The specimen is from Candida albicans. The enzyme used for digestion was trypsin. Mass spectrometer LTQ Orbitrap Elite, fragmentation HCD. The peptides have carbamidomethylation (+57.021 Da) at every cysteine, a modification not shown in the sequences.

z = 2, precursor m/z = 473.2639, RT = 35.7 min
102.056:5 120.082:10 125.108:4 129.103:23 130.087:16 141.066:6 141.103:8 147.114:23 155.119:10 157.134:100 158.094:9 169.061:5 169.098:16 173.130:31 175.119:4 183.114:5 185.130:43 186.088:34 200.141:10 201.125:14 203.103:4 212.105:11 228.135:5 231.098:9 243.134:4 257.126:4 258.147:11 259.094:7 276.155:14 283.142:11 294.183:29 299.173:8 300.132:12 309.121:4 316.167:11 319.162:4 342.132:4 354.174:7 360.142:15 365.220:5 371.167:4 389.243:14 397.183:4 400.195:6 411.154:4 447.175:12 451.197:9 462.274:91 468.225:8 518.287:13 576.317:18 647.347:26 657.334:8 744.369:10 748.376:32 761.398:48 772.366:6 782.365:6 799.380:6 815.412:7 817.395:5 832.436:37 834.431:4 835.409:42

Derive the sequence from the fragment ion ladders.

The 2+ precursor at m/z 473.2639 corresponds to a neutral mass of 944.513 Da.

We read the y series from the C-terminus, starting from water plus a proton (19.018):
y1 147.114: +128.096 = K
y2 294.183: +147.069 = F
y3 365.220: +71.037 = A
y4 462.274: +97.054 = P
y5 576.317: +114.043 = N
y7 761.398: +185.081 = a gap that fits A + N, or G + Q (order open)
y8 832.436: +71.038 = A
Mass difference, last y ion to MH+: 113.08 = L/I

With a proton (1.007) as the starting point, the b ladder from the N-terminus reads:
b2 185.130: +184.123 = a gap that fits A + L/I (order open)
b3 299.173: +114.043 = N

Given the precursor mass, the b ion at 299.173 and the y ion at 576.317 break bonds that are 71.04 apart: A

We match the spectrum to LANANPAFK, calculated mass 944.508 Da. The steps do not tell L from I, so the letters chosen there are not shown by the ladders.

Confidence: secure
Fragment assignments: 120.08 Imm-F, 129.10 y1-H2O+, 130.09 y1-NH3+, 141.10 int. PA-CO, 147.11 y1+, 157.13 a2+, 158.09 int. AN-CO, 169.10 int. PA, 185.13 b2+, 186.09 int. AN, 212.11 int. NP, 257.13 int. ANA, 283.14 int. ANP, 294.18 y2+, 299.17 b3+, 300.13 int. NAN, 316.17 int. PAF, 365.22 y3+, 371.17 int. ANAN, 397.18 int. NANP, 462.27 y4+, 576.32 y5+, 744.37 y7-NH3+, 761.40 y7+, 815.41 y8-NH3+, 832.44 y8+